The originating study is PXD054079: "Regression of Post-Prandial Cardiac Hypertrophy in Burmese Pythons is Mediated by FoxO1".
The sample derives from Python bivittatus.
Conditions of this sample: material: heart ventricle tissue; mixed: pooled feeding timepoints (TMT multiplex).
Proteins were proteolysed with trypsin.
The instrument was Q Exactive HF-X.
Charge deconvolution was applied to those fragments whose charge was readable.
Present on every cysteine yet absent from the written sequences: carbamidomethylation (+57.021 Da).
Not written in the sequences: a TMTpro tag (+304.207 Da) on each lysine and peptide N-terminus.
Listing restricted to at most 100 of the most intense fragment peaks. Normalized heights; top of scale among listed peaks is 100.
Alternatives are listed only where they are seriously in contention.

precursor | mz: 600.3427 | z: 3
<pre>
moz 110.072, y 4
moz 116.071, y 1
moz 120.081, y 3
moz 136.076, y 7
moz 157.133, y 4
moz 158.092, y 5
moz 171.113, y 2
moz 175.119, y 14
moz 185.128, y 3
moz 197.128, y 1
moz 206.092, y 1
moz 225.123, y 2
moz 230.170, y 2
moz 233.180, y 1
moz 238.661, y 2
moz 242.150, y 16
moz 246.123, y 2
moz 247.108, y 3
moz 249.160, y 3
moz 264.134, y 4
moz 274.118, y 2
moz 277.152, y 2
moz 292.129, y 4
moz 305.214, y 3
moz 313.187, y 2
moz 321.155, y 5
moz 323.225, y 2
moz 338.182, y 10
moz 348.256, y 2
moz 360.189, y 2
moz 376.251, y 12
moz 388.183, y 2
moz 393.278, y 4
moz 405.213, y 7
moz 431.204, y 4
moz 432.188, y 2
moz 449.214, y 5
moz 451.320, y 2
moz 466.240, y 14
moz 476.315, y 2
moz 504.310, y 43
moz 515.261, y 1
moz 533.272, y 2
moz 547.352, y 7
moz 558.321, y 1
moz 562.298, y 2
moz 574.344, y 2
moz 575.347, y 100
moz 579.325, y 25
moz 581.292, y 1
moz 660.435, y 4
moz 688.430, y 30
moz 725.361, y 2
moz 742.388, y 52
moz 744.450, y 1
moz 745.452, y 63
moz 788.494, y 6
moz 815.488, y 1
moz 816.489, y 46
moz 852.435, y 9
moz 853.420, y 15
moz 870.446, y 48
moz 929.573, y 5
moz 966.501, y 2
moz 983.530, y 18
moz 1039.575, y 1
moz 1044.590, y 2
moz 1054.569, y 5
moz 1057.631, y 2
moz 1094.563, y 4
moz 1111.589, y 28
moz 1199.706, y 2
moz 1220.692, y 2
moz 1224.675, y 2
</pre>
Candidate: AQALGALQYIQYR
How sure: secure, 99%
Alternatives: nothing close
Calculated mass: 1798.0062 Da; Mass error: +0.0 ppm; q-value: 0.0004; From protein: Collagen alpha-1(XII) chain (COL12A1, A0A9F2NBY7); Measured neutral mass: 1798.006 Da
Fragment ions: 175.12: y1+ | 338.18: y2+ | 466.24: y3+ | 579.33: y4+ | 742.39: y5+ | 870.45: y6+ | 983.53: y7+ | 1054.57: y8+ | 1111.59: y9+ | 1224.68: y10+ | 376.25: b1+ | 504.31: b2+ | 575.35: b3+ | 688.43: b4+ | 745.45: b5+ | 816.49: b6+ | 929.57: b7+ | 1057.63: b8+ | 1220.69: b9+ | 158.09: y1-NH3+ | 321.16: y2-NH3+ | 449.21: y3-NH3+ | 562.30: y4-NH3+ | 725.36: y5-NH3+ | 853.42: y6-NH3+ | 966.50: y7-NH3+ | 1094.56: y9-NH3+ | 558.32: b3-NH3+ | 348.26: a1+ | 476.32: a2+ | 547.35: a3+ | 660.44: a4+ | 788.49: a6+ | 157.13: internal-AL-CO | 171.11: internal-LG | 185.13: internal-AL | 242.15: internal-LQ | 249.16: internal-YI-CO | 264.13: internal-QY-CO | 277.15: internal-YI | 292.13: internal-QY | 313.19: internal-QAL | 405.21: internal-LQY | 533.27: internal-QYIQ | 136.08: imm(Y) | 305.21: intact tag